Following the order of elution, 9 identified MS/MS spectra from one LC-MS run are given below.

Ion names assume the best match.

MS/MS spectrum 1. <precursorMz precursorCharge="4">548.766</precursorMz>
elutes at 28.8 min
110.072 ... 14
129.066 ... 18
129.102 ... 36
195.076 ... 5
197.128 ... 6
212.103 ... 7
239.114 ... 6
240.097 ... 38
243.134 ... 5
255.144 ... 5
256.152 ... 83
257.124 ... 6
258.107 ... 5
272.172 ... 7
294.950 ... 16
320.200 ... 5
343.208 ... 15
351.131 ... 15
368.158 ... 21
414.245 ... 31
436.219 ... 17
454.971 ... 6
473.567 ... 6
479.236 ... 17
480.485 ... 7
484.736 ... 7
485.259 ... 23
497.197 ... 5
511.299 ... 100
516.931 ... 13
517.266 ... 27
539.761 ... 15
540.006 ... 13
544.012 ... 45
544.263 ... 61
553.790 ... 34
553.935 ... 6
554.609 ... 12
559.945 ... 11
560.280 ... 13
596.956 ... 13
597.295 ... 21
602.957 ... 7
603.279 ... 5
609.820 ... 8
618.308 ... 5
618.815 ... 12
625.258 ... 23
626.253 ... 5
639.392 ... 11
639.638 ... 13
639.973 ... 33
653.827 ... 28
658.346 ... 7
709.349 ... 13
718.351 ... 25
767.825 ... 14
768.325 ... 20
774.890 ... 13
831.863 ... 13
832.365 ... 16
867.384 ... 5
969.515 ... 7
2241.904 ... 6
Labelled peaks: 272.17 is y2; 343.21 is y3; 414.25 is y4; 511.30 is y5; 256.15 is y5 2+; 639.39 is y6; 320.20 is y6 2+; 969.52 is y10; 485.26 is y10 2+; 553.79 is y11 2+; 618.31 is y12 2+; 653.83 is y13 2+; 436.22 is y13 3+; 718.35 is y14 2+; 479.24 is y14 3+; 774.89 is y15 2+; 516.93 is y15 3+; 559.95 is y16 3+; 602.96 is y17 3+; 257.12 is b2; 255.14 is y2-NH3; 709.35 is y14-H2O 2+; 239.11 is b2-H2O; 240.10 is b2-NH3; 368.16 is b3-NH3; 497.20 is b4-NH3; 625.26 is b5-H2O; 867.38 is b7-H2O; 767.83 is b14-H2O 2+; 768.33 is b14-NH3 2+; 831.86 is b15-H2O 2+; 832.37 is b15-NH3 2+; 544.01 is prec-H2O 4+; 544.26 is prec-NH3 4+; 243.13 is internal EL; 258.11 is internal QE; 110.07 is Imm-H; 517.27 is y15 3+ M+1; 560.28 is y16 3+ M+1; 618.82 is y12 2+ M+1
Interpretation: QQQEELEAEHGTGDKPAAPR via the M+1 peak - good, 90%
Explained intensity: 74%

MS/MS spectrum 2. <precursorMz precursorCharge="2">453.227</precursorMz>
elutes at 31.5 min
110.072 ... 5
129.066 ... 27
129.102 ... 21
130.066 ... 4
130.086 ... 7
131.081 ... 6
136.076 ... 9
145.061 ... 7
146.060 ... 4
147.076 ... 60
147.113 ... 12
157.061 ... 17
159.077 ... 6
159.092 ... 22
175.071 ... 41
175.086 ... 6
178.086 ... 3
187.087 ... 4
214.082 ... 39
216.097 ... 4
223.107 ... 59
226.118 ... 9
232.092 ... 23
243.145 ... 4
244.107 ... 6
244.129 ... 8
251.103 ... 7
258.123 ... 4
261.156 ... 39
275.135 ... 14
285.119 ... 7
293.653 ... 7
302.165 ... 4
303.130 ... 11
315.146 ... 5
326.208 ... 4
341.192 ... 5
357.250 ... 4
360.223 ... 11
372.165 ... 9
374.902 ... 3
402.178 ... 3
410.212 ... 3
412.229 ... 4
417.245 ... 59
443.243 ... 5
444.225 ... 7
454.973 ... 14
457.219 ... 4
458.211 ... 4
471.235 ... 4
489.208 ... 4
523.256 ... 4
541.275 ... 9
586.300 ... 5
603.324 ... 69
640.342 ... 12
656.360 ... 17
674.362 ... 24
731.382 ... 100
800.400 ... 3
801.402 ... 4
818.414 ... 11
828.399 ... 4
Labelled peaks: 147.11 is y1; 261.16 is y2; 360.22 is y3; 417.25 is y4; 603.32 is y5; 302.17 is y5 2+; 674.36 is y6; 731.38 is y7; 818.41 is y8; 175.07 is b2; 232.09 is b3; 303.13 is b4; 489.21 is b5; 129.10 is y1-H2O; 130.09 is y1-NH3; 243.15 is y2-H2O; 244.13 is y2-NH3; 586.30 is y5-NH3; 293.65 is y5-NH3 2+; 800.40 is y8-H2O; 157.06 is b2-H2O; 214.08 is b3-H2O; 285.12 is b4-H2O; 147.08 is a2; 275.14 is a4; 444.23 is prec-H2O 2+; 129.07 is internal GA; 145.06 is internal SG; 216.10 is internal SGA; 244.11 is internal WG; 258.12 is internal AW; 315.15 is internal GAW; 372.17 is internal GAWG; 402.18 is internal SGAW; 457.22 is internal WGVN; 159.09 is Imm-W
Interpretation: SSGAWGVNK - firm, 99%
Explained intensity: 76%

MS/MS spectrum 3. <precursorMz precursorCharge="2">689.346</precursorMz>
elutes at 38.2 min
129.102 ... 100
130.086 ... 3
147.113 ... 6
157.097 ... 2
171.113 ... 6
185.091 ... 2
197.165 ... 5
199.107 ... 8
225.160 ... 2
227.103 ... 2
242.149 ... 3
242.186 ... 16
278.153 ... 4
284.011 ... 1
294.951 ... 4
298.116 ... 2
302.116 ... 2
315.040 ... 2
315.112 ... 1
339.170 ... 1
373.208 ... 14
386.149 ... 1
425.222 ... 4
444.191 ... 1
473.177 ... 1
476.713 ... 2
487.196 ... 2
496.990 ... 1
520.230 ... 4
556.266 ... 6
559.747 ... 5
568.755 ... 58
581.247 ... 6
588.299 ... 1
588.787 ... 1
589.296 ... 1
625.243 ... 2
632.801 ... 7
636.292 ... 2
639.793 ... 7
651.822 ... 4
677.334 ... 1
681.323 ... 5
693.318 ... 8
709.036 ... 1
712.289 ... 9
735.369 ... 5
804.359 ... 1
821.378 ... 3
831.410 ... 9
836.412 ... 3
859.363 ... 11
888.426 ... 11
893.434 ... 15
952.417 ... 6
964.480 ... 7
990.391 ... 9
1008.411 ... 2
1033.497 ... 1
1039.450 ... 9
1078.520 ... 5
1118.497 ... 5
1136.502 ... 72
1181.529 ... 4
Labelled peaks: 147.11 is y1; 278.15 is y2; 425.22 is y3; 556.27 is y4; 693.32 is y5; 821.38 is y6; 952.42 is y7; 476.71 is y7 2+; 1039.45 is y8; 520.23 is y8 2+; 1136.50 is y9; 568.76 is y9 2+; 632.80 is y10 2+; 242.19 is b2; 129.10 is y1-H2O; 130.09 is y1-NH3; 804.36 is y6-NH3; 1118.50 is y9-H2O; 559.75 is y9-H2O 2+; 225.16 is b2-NH3; 157.10 is internal PS-CO; 185.09 is internal PS; 444.19 is internal PSMQ; 581.25 is internal PSMQH; 712.29 is internal PSMQHM
Interpretation: LKPSMQHMFMK - firm, 99%
Explained intensity: 68%

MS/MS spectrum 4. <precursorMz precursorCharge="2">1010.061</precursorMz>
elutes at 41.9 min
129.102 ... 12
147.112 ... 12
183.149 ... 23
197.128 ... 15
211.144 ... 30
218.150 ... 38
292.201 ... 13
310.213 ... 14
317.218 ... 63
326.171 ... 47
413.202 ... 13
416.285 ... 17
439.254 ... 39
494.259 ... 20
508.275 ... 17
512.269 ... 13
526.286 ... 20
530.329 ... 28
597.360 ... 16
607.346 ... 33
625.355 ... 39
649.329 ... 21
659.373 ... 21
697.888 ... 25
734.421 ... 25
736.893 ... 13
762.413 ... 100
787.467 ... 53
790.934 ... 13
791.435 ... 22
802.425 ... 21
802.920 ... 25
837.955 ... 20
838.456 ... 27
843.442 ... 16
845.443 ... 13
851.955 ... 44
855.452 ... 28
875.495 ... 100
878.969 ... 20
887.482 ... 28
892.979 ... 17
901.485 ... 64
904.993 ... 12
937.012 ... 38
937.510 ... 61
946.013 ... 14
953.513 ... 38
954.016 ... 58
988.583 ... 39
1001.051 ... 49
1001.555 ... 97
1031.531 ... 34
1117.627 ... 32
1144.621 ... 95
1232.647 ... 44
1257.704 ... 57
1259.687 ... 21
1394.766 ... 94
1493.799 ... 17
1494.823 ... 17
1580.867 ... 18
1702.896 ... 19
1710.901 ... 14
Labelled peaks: 147.11 is y1; 218.15 is y2; 317.22 is y3; 416.29 is y4; 530.33 is y5; 659.37 is y6; 787.47 is y7; 1031.53 is y9; 1144.62 is y10; 1257.70 is y11; 1394.77 is y12; 697.89 is y12 2+; 1580.87 is y14; 790.93 is y14 2+; 855.45 is y15 2+; 904.99 is y16 2+; 953.51 is y17 2+; 211.14 is b2; 310.21 is b3; 439.25 is b4; 526.29 is b5; 625.36 is b6; 762.41 is b7; 875.50 is b8; 988.58 is b9; 1117.63 is b10; 1232.65 is b11; 802.43 is b14 2+; 1702.90 is b15; 851.96 is b15 2+; 901.49 is b16 2+; 937.01 is b17 2+; 129.10 is y1-H2O; 292.20 is b3-H2O; 508.28 is b5-H2O; 607.35 is b6-H2O; 736.89 is b13-NH3 2+; 843.44 is b15-NH3 2+; 892.98 is b16-NH3 2+; 183.15 is a2; 597.36 is a6; 734.42 is a7; 1001.05 is prec-H2O 2+; 1001.56 is prec-NH3 2+; 197.13 is internal PV; 326.17 is internal PVE; 413.20 is internal PVES; 512.27 is internal PVESV; 649.33 is internal PVESVH; 791.44 is y14 2+ M+1; 802.92 is b14 2+ M+1; 937.51 is b17 2+ M+1; 954.02 is y17 2+ M+1
Interpretation: LPVESVHILEDKENVVAK - firm, 99%
Explained intensity: 90%

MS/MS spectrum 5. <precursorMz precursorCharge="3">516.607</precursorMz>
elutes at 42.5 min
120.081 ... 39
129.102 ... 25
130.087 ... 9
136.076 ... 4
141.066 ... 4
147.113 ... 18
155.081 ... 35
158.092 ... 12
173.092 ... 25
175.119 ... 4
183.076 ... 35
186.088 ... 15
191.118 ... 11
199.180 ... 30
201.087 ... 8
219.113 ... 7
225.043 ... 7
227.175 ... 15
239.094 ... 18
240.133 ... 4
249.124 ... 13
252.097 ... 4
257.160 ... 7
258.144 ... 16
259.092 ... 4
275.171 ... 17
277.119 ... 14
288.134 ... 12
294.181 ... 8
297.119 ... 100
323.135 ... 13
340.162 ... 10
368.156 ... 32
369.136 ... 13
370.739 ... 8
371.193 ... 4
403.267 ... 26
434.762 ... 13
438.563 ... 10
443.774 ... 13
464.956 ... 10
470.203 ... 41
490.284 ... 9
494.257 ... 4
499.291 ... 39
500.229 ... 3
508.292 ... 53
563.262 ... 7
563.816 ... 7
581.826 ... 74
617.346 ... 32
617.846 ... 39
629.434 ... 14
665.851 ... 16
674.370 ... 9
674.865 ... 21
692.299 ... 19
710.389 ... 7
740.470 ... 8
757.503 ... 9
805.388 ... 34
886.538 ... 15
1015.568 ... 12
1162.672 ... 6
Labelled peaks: 147.11 is y1; 275.17 is y2; 403.27 is y3; 629.43 is y5; 886.54 is y7; 443.77 is y7 2+; 508.29 is y8 2+; 581.83 is y9 2+; 617.35 is y10 2+; 674.37 is y11 2+; 201.09 is b2; 129.10 is y1-H2O; 130.09 is y1-NH3; 257.16 is y2-H2O; 258.14 is y2-NH3; 740.47 is y6-NH3; 370.74 is y6-NH3 2+; 434.76 is y7-H2O 2+; 499.29 is y8-H2O 2+; 665.85 is y11-NH3 2+; 183.08 is b2-H2O; 297.12 is b3-H2O; 368.16 is b4-H2O; 173.09 is a2; 158.09 is internal AN-CO; 186.09 is internal AN; 191.12 is internal AF-CO; 199.18 is internal LL-CO; 219.11 is internal AF; 227.18 is internal LL; 249.12 is internal FE-CO; 259.09 is internal EE; 277.12 is internal FE; 371.19 is internal EQL; 120.08 is Imm-F; 617.85 is y10 2+ M+1
Interpretation: EANAFEEQLLKQK - firm, 99%
Explained intensity: 71%

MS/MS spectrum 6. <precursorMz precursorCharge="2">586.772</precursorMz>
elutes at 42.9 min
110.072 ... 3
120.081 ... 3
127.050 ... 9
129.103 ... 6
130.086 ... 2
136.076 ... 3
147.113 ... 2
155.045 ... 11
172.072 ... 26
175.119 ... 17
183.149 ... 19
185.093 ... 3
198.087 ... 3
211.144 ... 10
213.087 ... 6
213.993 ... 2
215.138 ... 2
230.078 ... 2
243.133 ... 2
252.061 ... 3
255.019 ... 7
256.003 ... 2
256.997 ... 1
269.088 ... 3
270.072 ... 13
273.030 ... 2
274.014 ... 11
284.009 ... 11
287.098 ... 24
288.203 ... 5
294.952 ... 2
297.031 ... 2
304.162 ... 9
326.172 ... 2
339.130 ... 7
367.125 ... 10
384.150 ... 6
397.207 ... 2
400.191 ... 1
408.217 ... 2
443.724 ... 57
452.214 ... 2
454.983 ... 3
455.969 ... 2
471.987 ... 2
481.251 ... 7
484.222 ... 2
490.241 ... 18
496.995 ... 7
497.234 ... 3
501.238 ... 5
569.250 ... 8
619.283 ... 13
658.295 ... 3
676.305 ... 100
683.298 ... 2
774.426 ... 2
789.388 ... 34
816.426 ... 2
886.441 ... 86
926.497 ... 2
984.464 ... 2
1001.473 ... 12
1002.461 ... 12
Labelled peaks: 175.12 is y1; 304.16 is y2; 490.24 is y3; 619.28 is y4; 676.31 is y5; 789.39 is y6; 886.44 is y7; 443.72 is y7 2+; 1001.47 is y8; 501.24 is y8 2+; 172.07 is b2; 287.10 is b3; 384.15 is b4; 497.23 is b5; 683.30 is b7; 658.30 is y5-H2O; 155.05 is b2-NH3; 269.09 is b3-H2O; 270.07 is b3-NH3; 367.13 is b4-NH3; 183.15 is internal PL-CO; 185.09 is internal DP-CO; 211.14 is internal PL; 213.09 is internal DP; 230.08 is internal ND; 326.17 is internal DPL; 397.21 is internal PLGE
Interpretation: GNDPLGEWER - firm, 99%
Explained intensity: 77%

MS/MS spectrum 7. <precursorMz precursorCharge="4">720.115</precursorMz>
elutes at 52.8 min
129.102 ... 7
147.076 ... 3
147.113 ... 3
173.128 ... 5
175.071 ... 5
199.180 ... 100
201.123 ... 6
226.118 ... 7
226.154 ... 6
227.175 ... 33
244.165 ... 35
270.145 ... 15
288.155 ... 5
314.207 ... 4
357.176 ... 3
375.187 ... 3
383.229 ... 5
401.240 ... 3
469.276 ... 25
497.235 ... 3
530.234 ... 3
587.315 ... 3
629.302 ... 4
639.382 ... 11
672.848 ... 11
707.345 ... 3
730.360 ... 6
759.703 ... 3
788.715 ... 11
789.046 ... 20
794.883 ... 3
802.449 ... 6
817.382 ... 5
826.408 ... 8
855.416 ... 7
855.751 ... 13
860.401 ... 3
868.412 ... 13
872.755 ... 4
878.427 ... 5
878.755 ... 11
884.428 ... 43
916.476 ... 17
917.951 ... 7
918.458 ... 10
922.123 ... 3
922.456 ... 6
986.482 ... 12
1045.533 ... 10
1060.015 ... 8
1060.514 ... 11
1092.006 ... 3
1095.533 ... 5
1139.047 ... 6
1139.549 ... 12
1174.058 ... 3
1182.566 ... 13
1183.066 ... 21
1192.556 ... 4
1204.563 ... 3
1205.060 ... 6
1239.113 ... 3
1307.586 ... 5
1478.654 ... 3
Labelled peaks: 147.11 is y1; 244.17 is y2; 469.28 is y4; 639.38 is y6; 802.45 is y7; 1045.53 is y9; 587.32 is y10 2+; 672.85 is y12 2+; 730.36 is y13 2+; 794.88 is y14 2+; 868.41 is y15 2+; 917.95 is y16 2+; 986.48 is y17 2+; 1060.02 is y18 2+; 1095.53 is y19 2+; 1139.05 is y20 2+; 759.70 is y20 3+; 1182.57 is y21 2+; 788.72 is y21 3+; 1239.11 is y22 2+; 826.41 is y22 3+; 855.42 is y23 3+; 884.43 is y24 3+; 922.12 is y25 3+; 227.18 is b2; 314.21 is b3; 401.24 is b4; 129.10 is y1-H2O; 226.15 is y2-H2O; 1174.06 is y21-NH3 2+; 383.23 is b4-H2O; 1139.55 is b21-H2O 2+; 199.18 is a2; 147.08 is internal SS-CO; 173.13 is internal IS-CO; 175.07 is internal SS; 201.12 is internal IS; 226.12 is internal PQ; 270.15 is internal ISS-H2O; 288.16 is internal ISS; 375.19 is internal SSLS; 789.05 is y21 3+ M+1; 855.75 is y23 3+ M+1; 918.46 is y16 2+ M+1; 922.46 is y25 3+ M+1; 1060.51 is y18 2+ M+1; 1183.07 is y21 2+ M+1
Interpretation: IISSLSSAFHVFEDGNKENYGLPQPK - firm, 99%
Explained intensity: 87%

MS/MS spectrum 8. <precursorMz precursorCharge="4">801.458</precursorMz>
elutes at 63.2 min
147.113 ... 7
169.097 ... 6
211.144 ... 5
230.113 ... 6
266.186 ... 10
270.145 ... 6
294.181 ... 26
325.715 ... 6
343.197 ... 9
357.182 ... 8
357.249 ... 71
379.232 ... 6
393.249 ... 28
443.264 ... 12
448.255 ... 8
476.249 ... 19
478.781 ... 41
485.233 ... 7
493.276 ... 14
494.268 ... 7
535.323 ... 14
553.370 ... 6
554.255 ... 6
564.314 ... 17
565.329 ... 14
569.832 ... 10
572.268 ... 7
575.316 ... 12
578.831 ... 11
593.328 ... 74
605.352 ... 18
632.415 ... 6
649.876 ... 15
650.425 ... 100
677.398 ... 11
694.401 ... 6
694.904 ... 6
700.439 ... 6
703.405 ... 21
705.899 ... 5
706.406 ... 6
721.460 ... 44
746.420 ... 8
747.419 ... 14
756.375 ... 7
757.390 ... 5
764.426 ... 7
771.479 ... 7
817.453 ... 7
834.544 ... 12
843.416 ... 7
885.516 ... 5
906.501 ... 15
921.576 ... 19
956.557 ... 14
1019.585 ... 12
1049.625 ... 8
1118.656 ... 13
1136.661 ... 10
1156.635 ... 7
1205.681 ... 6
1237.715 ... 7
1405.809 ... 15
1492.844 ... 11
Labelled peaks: 147.11 is y1; 357.25 is y3; 553.37 is y5; 650.43 is y6; 325.72 is y6 2+; 721.46 is y7; 834.54 is y8; 921.58 is y9; 1049.63 is y10; 1136.66 is y11; 1237.72 is y12; 1405.81 is y14; 703.41 is y14 2+; 1492.84 is y15; 593.33 is b6; 1156.64 is b12; 1118.66 is y11-H2O; 694.40 is y14-H2O 2+; 476.25 is b5-H2O; 575.32 is b6-H2O; 270.15 is a3; 169.10 is internal AP; 211.14 is internal PL; 230.11 is internal SAA; 294.18 is internal PPV; 343.20 is internal AISA; 379.23 is internal PPLA; 393.25 is internal PPVV; 485.23 is internal PATSQ; 493.28 is internal PPLAN; 564.31 is internal PPLANA; 572.27 is internal PATSQS; 694.90 is y14-H2O 2+ M+1
Interpretation: EAPPVVPPLANAISAALVSPATSQSIAPPVPLK - good, 90%
Explained intensity: 65%

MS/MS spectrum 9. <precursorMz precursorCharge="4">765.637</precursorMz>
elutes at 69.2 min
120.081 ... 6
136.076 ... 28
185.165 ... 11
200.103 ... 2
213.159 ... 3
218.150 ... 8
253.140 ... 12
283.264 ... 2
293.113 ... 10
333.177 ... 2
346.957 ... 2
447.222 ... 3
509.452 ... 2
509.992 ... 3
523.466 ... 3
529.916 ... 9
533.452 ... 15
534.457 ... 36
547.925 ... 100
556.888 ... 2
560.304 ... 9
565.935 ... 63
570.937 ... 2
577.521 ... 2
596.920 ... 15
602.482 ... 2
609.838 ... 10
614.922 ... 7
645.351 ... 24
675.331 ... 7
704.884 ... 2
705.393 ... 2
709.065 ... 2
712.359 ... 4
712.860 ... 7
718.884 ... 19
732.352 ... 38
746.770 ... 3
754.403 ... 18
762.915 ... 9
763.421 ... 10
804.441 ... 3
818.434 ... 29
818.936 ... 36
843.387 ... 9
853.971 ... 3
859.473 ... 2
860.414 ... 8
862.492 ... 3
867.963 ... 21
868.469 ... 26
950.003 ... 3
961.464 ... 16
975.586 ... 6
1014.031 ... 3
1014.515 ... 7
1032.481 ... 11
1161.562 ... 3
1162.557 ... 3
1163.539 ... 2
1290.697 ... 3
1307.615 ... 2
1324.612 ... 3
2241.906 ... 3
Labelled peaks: 218.15 is y2; 333.18 is y3; 447.22 is y4; 560.30 is y5; 675.33 is y6; 732.35 is y7; 860.41 is y8; 961.46 is y9; 1032.48 is y10; 1324.61 is y12; 213.16 is b2; 862.49 is b7; 975.59 is b8; 609.84 is b11 2+; 645.35 is b12 2+; 718.88 is b13 2+; 754.40 is b14 2+; 818.43 is b15 2+; 867.96 is b16 2+; 1014.03 is b18 2+; 843.39 is y8-NH3; 859.47 is b16-NH3 2+; 185.17 is a2; 200.10 is internal AQ; 293.11 is internal YE; 120.08 is Imm-F; 136.08 is Imm-Y; 818.94 is b15 2+ M+1; 868.47 is b16 2+ M+1
Interpretation: LVYVHHLLGEGAFAQVYEATQGDLNDAK via the M+1 peak - good, 85%; LVYVHHLLGEGAFAQ(+0.98)VYEATQGDLNDAK - speculative, 5%
Explained intensity: 51%

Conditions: The specimen is from Homo sapiens. Protease used: trypsin. Fragmentation was done with HCD.